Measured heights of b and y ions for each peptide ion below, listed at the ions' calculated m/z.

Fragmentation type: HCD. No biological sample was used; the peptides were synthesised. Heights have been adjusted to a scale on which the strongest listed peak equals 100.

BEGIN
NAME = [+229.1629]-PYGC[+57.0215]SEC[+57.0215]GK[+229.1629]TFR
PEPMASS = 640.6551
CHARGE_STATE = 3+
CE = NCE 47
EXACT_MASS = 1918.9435
m/z|intensità|assegnazione
175.119|100|y(1)
322.187|29|y(2)
327.223|8|b(1)
423.235|10|y(3)
490.286|49|b(2)
499.276|7|y(6) 2+
547.308|52|b(3)
607.313|7|y(8) 2+
707.338|26|b(4)
749.365|5|b(9) 2+
794.370|12|b(5)
797.371|7|y(11) 2+
837.514|6|y(5)
923.413|15|b(6)
997.545|7|y(6)
1430.672|5|y(10)
END

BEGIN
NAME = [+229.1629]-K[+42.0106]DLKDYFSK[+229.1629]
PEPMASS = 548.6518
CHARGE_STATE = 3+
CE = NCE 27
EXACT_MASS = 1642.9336
m/z|intensità|assegnazione
305.692|3|y(3) 2+
376.276|21|y(1)
378.744|36|b(4) 2+
387.223|1|y(4) 2+
436.258|50|b(5) 2+
463.308|96|y(2)
508.784|7|y(6) 2+
517.790|36|b(6) 2+
591.324|14|b(7) 2+
610.376|100|y(3)
634.840|2|b(8) 2+
756.482|2|b(4)
773.440|17|y(4)
871.509|5|b(5)
888.466|16|y(5)
1034.572|2|b(6)
END

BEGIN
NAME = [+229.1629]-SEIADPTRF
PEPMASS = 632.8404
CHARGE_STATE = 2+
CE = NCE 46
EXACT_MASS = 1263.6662
m/z|intensità|assegnazione
166.086|2|y(1)
317.202|22|b(1)
322.187|7|y(2)
423.235|3|y(3)
446.245|77|b(2)
520.288|100|y(4)
559.329|37|b(3)
630.366|21|b(4)
745.393|55|b(5)
819.436|2|y(7)
END

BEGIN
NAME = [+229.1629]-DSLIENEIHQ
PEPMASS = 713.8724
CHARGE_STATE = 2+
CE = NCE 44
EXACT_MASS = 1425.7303
m/z|intensità|assegnazione
147.076|26|y(1)
284.135|45|y(2)
345.197|39|b(1)
397.219|1|y(3)
432.229|70|b(2)
545.313|100|b(3)
658.397|45|b(4)
787.440|38|b(5)
901.483|24|b(6)
1030.525|10|b(7)
END

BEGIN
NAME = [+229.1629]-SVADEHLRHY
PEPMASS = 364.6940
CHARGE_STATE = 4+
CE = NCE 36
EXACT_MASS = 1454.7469
m/z|intensità|assegnazione
182.081|6|y(1)
317.202|100|b(1)
319.140|17|y(2)
363.196|14|y(5) 2+
416.271|48|b(2)
427.717|3|y(6) 2+
475.241|16|y(3)
485.230|6|y(7) 2+
487.308|4|b(3)
520.749|3|y(8) 2+
588.325|38|y(4)
602.335|4|b(4)
725.384|13|y(5)
854.427|3|y(6)
END

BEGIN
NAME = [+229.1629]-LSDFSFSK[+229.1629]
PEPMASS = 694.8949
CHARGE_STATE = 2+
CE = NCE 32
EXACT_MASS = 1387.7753
m/z|intensità|assegnazione
343.254|49|b(1)
376.276|22|y(1)
430.286|16|b(2)
463.308|26|y(2)
545.313|100|b(3)
610.376|17|y(3)
692.382|15|b(4)
697.408|22|y(4)
779.414|14|b(5)
844.477|52|y(5)
926.482|9|b(6)
959.504|10|y(6)
1013.514|6|b(7)
1046.536|32|y(7)
END

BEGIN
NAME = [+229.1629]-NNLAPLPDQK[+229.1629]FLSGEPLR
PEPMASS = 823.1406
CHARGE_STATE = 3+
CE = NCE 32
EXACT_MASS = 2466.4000
m/z|intensità|assegnazione
175.119|18|y(1)
344.213|10|b(1)
385.256|29|y(3)
458.256|16|b(2)
514.298|2|y(4)
571.340|26|b(3)
638.385|3|y(9) 2+
642.377|55|b(4)
658.352|8|y(6)
702.414|100|y(10) 2+
739.430|3|b(5)
771.436|6|y(7)
775.459|9|b(10) 2+
808.454|32|y(12) 2+
848.993|8|b(11) 2+
852.514|18|b(6)
864.996|2|y(13) 2+
905.535|8|b(12) 2+
913.522|41|y(14) 2+
918.504|8|y(8)
949.051|24|b(13) 2+
949.567|21|b(7)
977.562|3|b(14) 2+
1005.583|8|y(16) 2+
1042.083|37|b(15) 2+
1062.604|8|y(17) 2+
1064.594|36|b(8)
1090.609|2|b(16) 2+
1147.151|15|b(17) 2+
1275.762|2|y(9)
1403.821|3|y(10)
1518.848|2|y(11)
1615.901|9|y(12)
1826.037|5|y(14)
1897.074|1|y(15)
END

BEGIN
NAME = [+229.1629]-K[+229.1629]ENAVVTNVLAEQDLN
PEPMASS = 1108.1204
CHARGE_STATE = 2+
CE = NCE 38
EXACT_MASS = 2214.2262
m/z|intensità|assegnazione
133.061|5|y(1)
246.145|3|y(2)
489.230|1|y(4)
587.428|7|b(1)
657.893|100|b(8) 2+
707.427|53|b(9) 2+
716.471|6|b(2)
763.969|13|b(10) 2+
799.488|4|b(11) 2+
830.514|7|b(3)
864.009|2|b(12) 2+
901.551|14|b(4)
985.552|1|b(14) 2+
1000.619|20|b(5)
1099.688|12|b(6)
1200.735|4|b(7)
1314.778|12|b(8)
1413.847|5|b(9)
1526.931|2|b(10)
END

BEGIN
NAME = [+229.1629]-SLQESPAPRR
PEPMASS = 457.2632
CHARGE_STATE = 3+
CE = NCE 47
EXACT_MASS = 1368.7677
m/z|intensità|assegnazione
175.119|88|y(1)
214.640|8|y(3) 2+
250.159|2|y(4) 2+
298.685|16|y(5) 2+
317.202|89|b(1)
331.220|1|y(2)
342.201|14|y(6) 2+
428.273|14|y(3)
430.286|100|b(2)
470.752|2|y(8) 2+
499.310|6|y(4)
527.294|12|y(9) 2+
558.345|62|b(3)
596.363|10|y(5)
683.395|4|y(6)
687.387|20|b(4)
774.419|5|b(5)
812.437|1|y(7)
END

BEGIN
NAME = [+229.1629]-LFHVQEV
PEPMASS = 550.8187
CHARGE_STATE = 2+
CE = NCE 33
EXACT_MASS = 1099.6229
m/z|intensità|assegnazione
118.086|14|y(1)
247.129|4|y(2)
343.254|13|b(1)
363.729|32|b(4) 2+
375.187|9|y(3)
427.758|88|b(5) 2+
474.256|2|y(4)
490.323|45|b(2)
492.279|58|b(6) 2+
611.315|2|y(5)
627.382|100|b(3)
726.450|46|b(4)
854.509|6|b(5)
END

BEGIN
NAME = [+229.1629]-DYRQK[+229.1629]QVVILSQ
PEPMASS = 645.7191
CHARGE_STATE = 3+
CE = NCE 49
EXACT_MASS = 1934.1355
m/z|intensità|assegnazione
147.076|76|y(1)
234.108|42|y(2)
332.684|8|b(3) 2+
345.197|100|b(1)
396.714|3|b(4) 2+
508.260|16|b(2)
575.343|27|b(5) 2+
639.372|63|b(6) 2+
664.362|13|b(3)
688.906|20|b(7) 2+
738.440|6|b(8) 2+
792.420|12|b(4)
1277.737|2|b(6)
END

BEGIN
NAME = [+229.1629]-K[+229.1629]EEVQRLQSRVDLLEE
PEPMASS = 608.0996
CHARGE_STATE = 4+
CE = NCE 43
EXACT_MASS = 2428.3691
m/z|intensità|assegnazione
148.060|92|y(1)
277.103|8|y(2)
294.218|19|b(1) 2+
358.739|42|b(2) 2+
410.252|23|b(6) 3+
423.260|85|b(3) 2+
472.794|38|b(4) 2+
490.633|15|b(8) 3+
519.644|15|b(9) 3+
536.824|27|b(5) 2+
571.677|12|b(10) 3+
587.428|8|b(1)
604.700|15|b(11) 3+
614.874|8|b(6) 2+
643.042|100|b(12) 3+
680.737|15|b(13) 3+
735.446|4|b(8) 2+
761.446|8|b(15) 3+
792.939|12|y(13) 2+
845.513|8|b(3)
857.460|12|y(14) 2+
1201.642|4|y(10)
END

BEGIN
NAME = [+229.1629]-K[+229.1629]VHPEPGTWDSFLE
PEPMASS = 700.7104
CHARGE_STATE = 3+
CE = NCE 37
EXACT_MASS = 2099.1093
m/z|intensità|assegnazione
148.060|20|y(1)
261.145|28|y(2)
294.218|1|b(1) 2+
343.752|3|b(2) 2+
412.281|39|b(3) 2+
460.808|4|b(4) 2+
525.329|100|b(5) 2+
573.855|5|b(6) 2+
587.428|14|b(1)
602.366|16|b(7) 2+
652.890|20|b(8) 2+
686.497|11|b(2)
745.930|5|b(9) 2+
803.443|28|b(10) 2+
823.555|31|b(3)
846.959|12|b(11) 2+
920.493|1|b(12) 2+
1049.651|18|b(5)
END